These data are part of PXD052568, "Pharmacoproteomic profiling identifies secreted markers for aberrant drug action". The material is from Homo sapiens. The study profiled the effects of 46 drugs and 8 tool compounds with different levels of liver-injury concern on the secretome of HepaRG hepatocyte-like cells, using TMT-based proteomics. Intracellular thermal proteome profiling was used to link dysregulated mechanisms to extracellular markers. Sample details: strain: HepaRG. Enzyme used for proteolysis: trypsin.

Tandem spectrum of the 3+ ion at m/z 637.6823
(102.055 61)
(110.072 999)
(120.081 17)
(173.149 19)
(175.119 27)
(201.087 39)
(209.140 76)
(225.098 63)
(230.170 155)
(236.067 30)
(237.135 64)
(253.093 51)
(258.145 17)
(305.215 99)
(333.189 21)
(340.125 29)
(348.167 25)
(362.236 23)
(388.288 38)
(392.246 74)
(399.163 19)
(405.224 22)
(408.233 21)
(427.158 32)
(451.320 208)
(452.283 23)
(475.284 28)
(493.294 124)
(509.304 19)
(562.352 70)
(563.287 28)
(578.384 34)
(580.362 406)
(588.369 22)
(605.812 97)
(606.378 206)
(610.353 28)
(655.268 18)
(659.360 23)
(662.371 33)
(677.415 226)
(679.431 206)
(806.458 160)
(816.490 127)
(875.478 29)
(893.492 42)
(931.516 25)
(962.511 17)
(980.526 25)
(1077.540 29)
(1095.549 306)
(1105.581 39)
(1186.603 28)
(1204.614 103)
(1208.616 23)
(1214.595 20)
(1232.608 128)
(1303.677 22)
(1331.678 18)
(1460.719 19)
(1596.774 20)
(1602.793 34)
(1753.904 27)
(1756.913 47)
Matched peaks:
* 451.320 = y1
* 580.362 = y2
* 679.431 = y3
* 816.490 = y4
* 931.516 = y5
* 1105.581 = y7
* 392.246 = b1
* 493.294 = b2
* 606.378 = b3
* 677.415 = b4
* 806.458 = b5
* 893.492 = b6
* 980.526 = b7
* 1095.549 = b8
* 1232.608 = b9
* 1331.678 = b10
* 1460.719 = b11
* 562.352 = y2-H2O
* 475.284 = b2-H2O
* 588.369 = b3-H2O
* 875.478 = b6-H2O
* 962.511 = b7-H2O
* 1077.540 = b8-H2O
* 1214.595 = b9-H2O
* 578.384 = a3
* 1204.614 = a9
* 1303.677 = a10
* 201.087 = int. AE
* 209.140 = int. HV-CO
* 225.098 = int. DH-CO
* 237.135 = int. HV
* 253.093 = int. DH
* 340.125 = int. SDH
* 427.158 = int. SSDH
* 102.055 = imm(E)
* 110.072 = imm(H)
* 305.215 = cleaved tag
Peptide: [+304.2071]-STLAESSDHVEK[+304.2071], probability 99%
Modified residues: a TMTpro tag on the N-terminus and a TMTpro tag on K12
Monoisotopic mass: 1910.0242 Da
Error: +0.4 ppm
Intensity explained: 83%
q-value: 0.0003
Residues the ladder does not order: none